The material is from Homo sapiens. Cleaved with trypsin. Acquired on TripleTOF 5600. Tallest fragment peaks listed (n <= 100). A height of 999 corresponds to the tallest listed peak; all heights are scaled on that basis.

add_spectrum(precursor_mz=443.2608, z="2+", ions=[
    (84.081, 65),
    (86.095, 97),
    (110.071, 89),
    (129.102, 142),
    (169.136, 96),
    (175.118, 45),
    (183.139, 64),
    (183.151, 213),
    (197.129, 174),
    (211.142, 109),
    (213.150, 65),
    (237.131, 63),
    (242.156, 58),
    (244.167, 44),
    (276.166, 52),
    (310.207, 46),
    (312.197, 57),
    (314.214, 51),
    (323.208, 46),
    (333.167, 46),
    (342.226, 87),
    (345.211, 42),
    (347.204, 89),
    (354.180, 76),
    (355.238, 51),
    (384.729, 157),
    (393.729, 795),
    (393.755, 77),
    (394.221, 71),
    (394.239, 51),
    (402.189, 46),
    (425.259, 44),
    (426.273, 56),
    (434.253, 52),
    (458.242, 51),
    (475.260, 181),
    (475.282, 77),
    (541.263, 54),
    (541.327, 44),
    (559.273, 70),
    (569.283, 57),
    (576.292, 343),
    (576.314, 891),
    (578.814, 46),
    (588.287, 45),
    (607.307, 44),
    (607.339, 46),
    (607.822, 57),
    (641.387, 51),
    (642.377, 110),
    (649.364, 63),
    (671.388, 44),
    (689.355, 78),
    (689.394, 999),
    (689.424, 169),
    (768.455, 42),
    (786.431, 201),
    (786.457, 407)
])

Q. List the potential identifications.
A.
- VPLTQATR [0.99]

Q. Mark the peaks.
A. 86.095: immonium L/I | 169.136: a2 | 175.118: y1 | 183.151: internal-PL-CO | 197.129: b2 | 211.142: internal-PL | 276.166: y2 | 310.207: b3 | 347.204: y3 | 384.729: y7-H2O²⁺ | 393.729: y7²⁺ | 434.253: precursor-H2O²⁺ | 458.242: y4-NH3 | 475.260: y4 | 559.273: y5-NH3 | 576.314: y5 | 671.388: y6-H2O | 689.394: y6 | 786.457: y7

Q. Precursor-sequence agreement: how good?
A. Referenced to the computed m/z of 443.2613, the error is -1.0 ppm.

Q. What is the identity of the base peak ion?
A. You are looking at y6 at m/z 689.394, which corresponds to the last 6 residues (LTQATR), charge 1+.